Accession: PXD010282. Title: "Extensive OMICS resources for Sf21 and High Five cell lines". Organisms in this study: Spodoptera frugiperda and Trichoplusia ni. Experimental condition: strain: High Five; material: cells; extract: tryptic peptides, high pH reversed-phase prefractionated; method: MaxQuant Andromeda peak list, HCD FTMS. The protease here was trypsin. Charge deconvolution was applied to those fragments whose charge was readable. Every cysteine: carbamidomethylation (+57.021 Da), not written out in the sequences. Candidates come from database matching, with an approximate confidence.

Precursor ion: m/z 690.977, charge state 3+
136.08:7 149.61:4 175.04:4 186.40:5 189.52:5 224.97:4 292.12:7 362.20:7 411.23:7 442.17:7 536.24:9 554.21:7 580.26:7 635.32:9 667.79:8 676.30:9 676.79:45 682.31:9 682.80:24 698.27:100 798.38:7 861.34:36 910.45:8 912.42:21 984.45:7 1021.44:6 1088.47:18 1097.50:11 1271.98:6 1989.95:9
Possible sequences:
#1 RCEHDYINANYVTMER, very high
Matched intensity: 56%
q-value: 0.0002
Protein: protein-tyrosine-phosphatase (LOC113503899, A0A7E5WM46)
Protein's organism: Trichoplusia ni
Precursor neutral mass: 2069.909 Da
Annotated peaks: 698.27: b5 | 861.34: b6 | 912.42: y7 | 1088.47: b8 | 1097.50: y9 | 635.32: y5 | 536.24: y4 | 580.26: b9^2+ | 798.38: y6 | 136.08: Y immonium | 292.12: b4^2+